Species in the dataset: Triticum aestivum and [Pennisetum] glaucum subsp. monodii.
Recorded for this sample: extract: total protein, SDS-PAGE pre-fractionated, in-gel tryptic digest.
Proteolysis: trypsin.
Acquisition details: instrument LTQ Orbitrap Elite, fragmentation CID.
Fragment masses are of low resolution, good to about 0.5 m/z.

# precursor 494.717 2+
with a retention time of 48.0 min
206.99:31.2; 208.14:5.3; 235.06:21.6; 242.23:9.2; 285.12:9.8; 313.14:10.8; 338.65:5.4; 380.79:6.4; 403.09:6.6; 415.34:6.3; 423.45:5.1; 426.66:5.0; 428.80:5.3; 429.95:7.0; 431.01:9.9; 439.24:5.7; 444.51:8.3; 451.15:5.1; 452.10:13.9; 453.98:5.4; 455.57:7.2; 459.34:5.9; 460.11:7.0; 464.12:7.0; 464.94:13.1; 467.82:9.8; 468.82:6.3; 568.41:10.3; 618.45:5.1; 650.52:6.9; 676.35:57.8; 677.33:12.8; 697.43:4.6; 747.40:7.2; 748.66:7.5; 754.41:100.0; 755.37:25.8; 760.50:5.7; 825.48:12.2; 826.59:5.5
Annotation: 439.24 y3, 568.41 y4, 285.12 y4^2, 697.43 y5, 754.41 y6, 825.48 y7, 235.06 b2, 206.99 a2, 755.37 y6 iso1, 826.59 y7 iso1
Assignment: YAGEEYEK
Confidence: very high, 99%
Modified residues: none | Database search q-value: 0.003 | Residues whose order the peaks leave open: Y6-K8